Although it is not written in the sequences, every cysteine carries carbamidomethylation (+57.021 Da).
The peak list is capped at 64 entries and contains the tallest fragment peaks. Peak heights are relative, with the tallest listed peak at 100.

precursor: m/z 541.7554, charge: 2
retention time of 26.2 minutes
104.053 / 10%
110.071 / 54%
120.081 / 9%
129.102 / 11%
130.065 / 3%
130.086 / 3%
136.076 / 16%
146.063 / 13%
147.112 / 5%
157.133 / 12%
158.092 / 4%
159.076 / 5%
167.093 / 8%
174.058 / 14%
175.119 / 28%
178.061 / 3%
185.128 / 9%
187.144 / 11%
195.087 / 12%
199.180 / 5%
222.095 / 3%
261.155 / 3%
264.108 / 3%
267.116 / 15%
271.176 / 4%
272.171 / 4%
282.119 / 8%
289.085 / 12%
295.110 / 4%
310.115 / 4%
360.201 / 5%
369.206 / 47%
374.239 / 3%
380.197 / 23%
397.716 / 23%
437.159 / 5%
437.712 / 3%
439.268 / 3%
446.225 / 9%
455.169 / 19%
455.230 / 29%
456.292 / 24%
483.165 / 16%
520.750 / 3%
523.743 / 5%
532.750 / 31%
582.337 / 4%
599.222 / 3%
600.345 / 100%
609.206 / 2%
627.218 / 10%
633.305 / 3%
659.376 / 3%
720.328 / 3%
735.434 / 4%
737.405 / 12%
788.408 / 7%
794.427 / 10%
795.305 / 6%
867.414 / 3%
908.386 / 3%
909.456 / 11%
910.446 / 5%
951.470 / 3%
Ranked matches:
1. [Acetyl]-MDGHGSPALR (high)
Mods: acetylation on the N-terminus
Calculated monoisotopic mass: 1081.4975 Da
Mass error: -1.1 ppm
Explained intensity: 76%
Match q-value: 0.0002
Protein: 2OG-Fe(II) oxygenase family protein (BN1205_084230, V4ZFB1)
Residues: 1-10
Protein's organism: Toxoplasma gondii
Observed mass: 1081.496 Da
Peak assignments:
ion	m/z
y1	175.119
y4	456.292
y6	600.345
y7	737.405
y7(2+)	369.206
y8	794.427
y8(2+)	397.716
y9	909.456
y9(2+)	455.230
b1	174.058
b2	289.085
b4	483.165
b6	627.218
b8	795.305
b9	908.386
y1-NH3	158.092
y2-NH3	271.176
y4-NH3	439.268
y6-H2O	582.337
y7-H2O(2+)	360.201
y9-H2O(2+)	446.225
b6-H2O	609.206
a1	146.063
a4	455.169
a6	599.222
prec-H2O(2+)	532.750
int AL-CO	157.133
int GH-CO	167.093
int AL	185.128
int GH	195.087
int HGS-H2O	264.108
int HGS	282.119
int DGH	310.115
immonium M	104.053
immonium H	110.071

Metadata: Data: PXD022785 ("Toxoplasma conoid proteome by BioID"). Organism of origin: Toxoplasma gondii RH. The digest was prepared with trypsin. Instrument = Q Exactive.